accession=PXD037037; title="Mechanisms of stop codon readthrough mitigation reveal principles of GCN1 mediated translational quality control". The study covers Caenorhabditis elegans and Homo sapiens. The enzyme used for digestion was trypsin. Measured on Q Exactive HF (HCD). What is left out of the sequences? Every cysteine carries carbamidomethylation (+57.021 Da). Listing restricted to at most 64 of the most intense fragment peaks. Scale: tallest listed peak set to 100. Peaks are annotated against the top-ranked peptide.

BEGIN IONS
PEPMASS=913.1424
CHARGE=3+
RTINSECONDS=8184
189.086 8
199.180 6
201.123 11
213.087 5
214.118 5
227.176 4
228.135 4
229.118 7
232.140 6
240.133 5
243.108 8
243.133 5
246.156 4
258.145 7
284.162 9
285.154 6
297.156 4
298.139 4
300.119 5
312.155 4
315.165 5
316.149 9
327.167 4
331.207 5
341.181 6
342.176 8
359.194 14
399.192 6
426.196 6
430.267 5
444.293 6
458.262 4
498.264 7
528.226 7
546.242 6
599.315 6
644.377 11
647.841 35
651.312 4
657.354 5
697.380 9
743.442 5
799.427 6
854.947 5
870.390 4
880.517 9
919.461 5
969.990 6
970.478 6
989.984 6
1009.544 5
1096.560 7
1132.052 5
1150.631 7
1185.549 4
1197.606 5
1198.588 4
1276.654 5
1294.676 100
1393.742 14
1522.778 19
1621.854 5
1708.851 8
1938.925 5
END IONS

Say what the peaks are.
- 1294.676: y(12)
- 647.841: y(12)++
- 1522.778: y(14)
- 359.194: b(4)
- 1393.742: y(13)
- 644.377: y(6)
- 201.123: internal SI
- 697.380: y(13)++
- 284.162: b(3)-H2O
- 316.149: internal ESV
- 243.108: internal QN
- 189.086: b(2)
- 342.176: internal VQN
- 258.145: internal SIG
- 229.118: internal VE
- 1096.560: y(10)
- 444.293: y(4)
- 799.427: b(8)
- 969.990: y(18)++
- 232.140: y(2)
- 341.181: b(4)-H2O
- 285.154: internal GVQ
- 599.315: y(11)++
- 743.442: y(7)
- 1132.052: y(21)-NH3++
- 240.133: internal SIG-H2O
- 1621.854: y(15)
- 919.461: y(17)++
- 214.118: internal NV
- 430.267: a(5)
- 1009.544: y(9)
- 854.947: y(16)++
- 331.207: y(3)
- 1197.606: y(11)
- 243.133: internal EI
- 315.165: internal NVT
- 1276.654: y(12)-H2O
- 1198.588: b(12)-NH3
- 297.156: internal NVT-H2O
- 651.312: internal PTSEHV
- 298.139: internal ESV-H2O
- 458.262: b(5)
- 228.135: internal VQ

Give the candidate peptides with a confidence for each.
* TSIGVQNVTESVEVPTSEHVAEIVGR [confident]

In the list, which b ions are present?
b2, b4, b5 and b8.

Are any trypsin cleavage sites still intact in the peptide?
None.

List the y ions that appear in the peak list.
y2, y3, y4, y6, y7, y9, y10, y11, y12, y13, y14, y15, y16, y17 and y18.